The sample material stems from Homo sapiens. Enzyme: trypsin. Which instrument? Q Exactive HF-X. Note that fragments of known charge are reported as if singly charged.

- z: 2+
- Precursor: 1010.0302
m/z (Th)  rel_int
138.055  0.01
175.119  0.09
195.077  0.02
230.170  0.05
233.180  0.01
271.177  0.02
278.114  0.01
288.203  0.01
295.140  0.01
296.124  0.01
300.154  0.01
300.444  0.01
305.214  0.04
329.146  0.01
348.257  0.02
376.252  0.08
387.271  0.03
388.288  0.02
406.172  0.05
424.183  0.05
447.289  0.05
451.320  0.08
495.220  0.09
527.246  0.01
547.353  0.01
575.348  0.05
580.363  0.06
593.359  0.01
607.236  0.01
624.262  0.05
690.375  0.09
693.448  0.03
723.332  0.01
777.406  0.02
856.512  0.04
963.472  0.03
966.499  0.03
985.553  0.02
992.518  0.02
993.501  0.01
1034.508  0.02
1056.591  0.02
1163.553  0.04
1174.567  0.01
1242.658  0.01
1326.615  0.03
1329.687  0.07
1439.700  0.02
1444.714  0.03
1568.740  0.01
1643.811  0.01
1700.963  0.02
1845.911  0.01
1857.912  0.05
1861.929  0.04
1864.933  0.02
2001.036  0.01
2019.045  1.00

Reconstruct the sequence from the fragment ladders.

At charge 2+, a precursor m/z of 1010.0302 gives a neutral mass of 2018.046 Da.

Stepping through the y ions from the C-terminus, beginning from water plus a proton (19.018):
y1 451.320: +432.302 = K(+304.21)
y2 580.363: +129.043 = E
y3 693.448: +113.085 = L/I
y4 856.512: +163.064 = Y
y5 985.553: +129.041 = E
y6 1056.591: +71.038 = A
y ion 1242.658: +186.067 = a gap that could be W, or A + D, or E + G
y ion 1329.687: +87.029 = S
y ion 1444.714: +115.027 = possibly D
y ion 1643.811: +199.097 = a gap that could be A + Q
From: last y ion; to: whole peptide (MH+); difference: 375.24 = A with the terminal +304.21

The b series goes from the N-terminus, and its starting value is a proton (1.007):
b1 376.252: +375.245 = A with the terminal +304.21
b2 447.289: +71.037 = A
b3 575.348: +128.059 = Q
b4 690.375: +115.027 = possibly D
b5 777.406: +87.031 = S
b ion 963.472: +186.066 = a gap that could be W, or A + D, or E + G
b ion 1034.508: +71.036 = A
b ion 1163.553: +129.045 = E
b ion 1326.615: +163.062 = Y
b ion 1439.700: +113.085 = L/I
b ion 1568.740: +129.040 = E
MH+ - H2O - last b ion: 432.30 = K(+304.21)

These steps get as far as [TMTpro]-AAQ[115.027 Da]S[186.066 Da]AEYLEK[TMTpro], leaving the gaps open. I and L are not distinguished.

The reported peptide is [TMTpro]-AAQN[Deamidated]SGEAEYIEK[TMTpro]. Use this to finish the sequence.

N[Deamidated] weighs 115.027, for the gap of 115.027.
GE weighs 186.064, for the gap of 186.066.
Total: 2018.045 Da calculated, 2018.046 Da from the precursor.

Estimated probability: 0.99
Ions assigned: intact tag = 305.214, a1 = 348.257, b1 = 376.252, b2 = 447.289, y1 = 451.320, a3 = 547.353, b3 = 575.348, y2 = 580.363, b4 = 690.375, y3 = 693.448, b5 = 777.406, y4 = 856.512, b7 = 963.472, y5 = 985.553, b8 = 1034.508, y6 = 1056.591, b9 = 1163.553, y8 = 1242.658, b10 = 1326.615, y9 = 1329.687, b11 = 1439.700, y10 = 1444.714, b12 = 1568.740, y12 = 1643.811, precursor = 2019.045